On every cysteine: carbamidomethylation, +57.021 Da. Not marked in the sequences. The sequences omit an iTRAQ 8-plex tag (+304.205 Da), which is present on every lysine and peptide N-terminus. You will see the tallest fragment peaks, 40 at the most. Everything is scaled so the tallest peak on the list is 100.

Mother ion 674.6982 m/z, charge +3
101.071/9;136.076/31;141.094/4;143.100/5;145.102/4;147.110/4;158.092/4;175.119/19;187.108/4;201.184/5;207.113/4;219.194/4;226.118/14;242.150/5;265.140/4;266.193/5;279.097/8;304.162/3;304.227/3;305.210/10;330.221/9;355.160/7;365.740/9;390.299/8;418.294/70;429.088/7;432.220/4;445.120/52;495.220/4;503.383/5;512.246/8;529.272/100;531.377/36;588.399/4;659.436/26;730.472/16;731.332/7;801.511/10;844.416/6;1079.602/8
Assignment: LIQAAYDVLSDPQER (99%)
Mods: only the fixed ones | Monoisotopic mass: 2021.0736 Da | Precursor error: -0.4 ppm | Intensity explained: 77% | Bond coverage: 12 of 14 | Observed mass: 2021.073 Da | Order not shown by the fragments: Y6-D7, S10-D11
Matched peaks:
  175.119 y1
  304.162 y2
  432.220 y3
  529.272 y4
  265.140 y4^2
  731.332 y6
  844.416 y7
  418.294 b1
  531.377 b2
  659.436 b3
  730.472 b4
  801.511 b5
  1079.602 b7
  158.092 y1-NH3
  512.246 y4-NH3
  390.299 a1
  503.383 a2
  226.118 PQ internal
  242.150 IQ internal
  279.097 YD internal
  355.160 PQE internal
  101.071 Imm-Q
  136.076 Imm-Y
  305.210 intact tag

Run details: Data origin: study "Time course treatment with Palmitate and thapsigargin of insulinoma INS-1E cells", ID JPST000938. Sampled organism(s): Rattus rattus. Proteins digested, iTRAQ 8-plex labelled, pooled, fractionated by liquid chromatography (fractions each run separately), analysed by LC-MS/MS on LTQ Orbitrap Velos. The sample: material: INS-1E insulinoma cells; strain: INS-1E. The proteins underwent trypsin digestion. Mass spectrometer: LTQ Orbitrap Velos. Fragmentation method: HCD.